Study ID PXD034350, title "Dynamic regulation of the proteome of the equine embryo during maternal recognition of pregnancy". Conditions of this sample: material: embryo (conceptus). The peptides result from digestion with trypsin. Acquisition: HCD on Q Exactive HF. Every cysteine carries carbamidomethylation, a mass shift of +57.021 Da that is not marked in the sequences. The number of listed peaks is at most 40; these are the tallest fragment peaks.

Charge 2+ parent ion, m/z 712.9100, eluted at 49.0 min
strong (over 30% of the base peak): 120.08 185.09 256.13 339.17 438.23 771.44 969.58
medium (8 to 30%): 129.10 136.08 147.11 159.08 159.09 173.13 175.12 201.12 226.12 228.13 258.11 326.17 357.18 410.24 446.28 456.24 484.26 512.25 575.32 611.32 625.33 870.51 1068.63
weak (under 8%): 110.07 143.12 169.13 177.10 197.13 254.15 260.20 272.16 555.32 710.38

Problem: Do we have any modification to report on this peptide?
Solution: Yes, the peptide has acetylation on the N-terminus.

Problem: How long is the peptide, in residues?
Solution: It has 13 residues.

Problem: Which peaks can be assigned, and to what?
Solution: 129.10: y1-H2O | 147.11: y1 | 159.09: imm(W) | 169.13: internal VP-CO | 173.13: internal TV-CO | 185.09: b2 | 197.13: internal VP | 201.12: internal TV | 228.13: a3 | 254.15: internal ATV-H2O | 256.13: b3 | 260.20: y2 | 272.16: internal ATV | 326.17: internal PVE | 339.17: b4-H2O | 357.18: b4 | 438.23: b5-H2O | 446.28: y3 | 456.24: b5 | 512.25: internal PVEW | 555.32: b6 | 575.32: y4 | 625.33: internal PVEWI | 771.44: y6 | 870.51: y7 | 969.58: y8

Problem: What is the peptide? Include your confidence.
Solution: [+42.0106]-AAATVVVPVEWIK - confident, 99%

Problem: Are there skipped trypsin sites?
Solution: No, none.

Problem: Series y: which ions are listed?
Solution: y1, y2, y3, y4, y6, y7 and y8.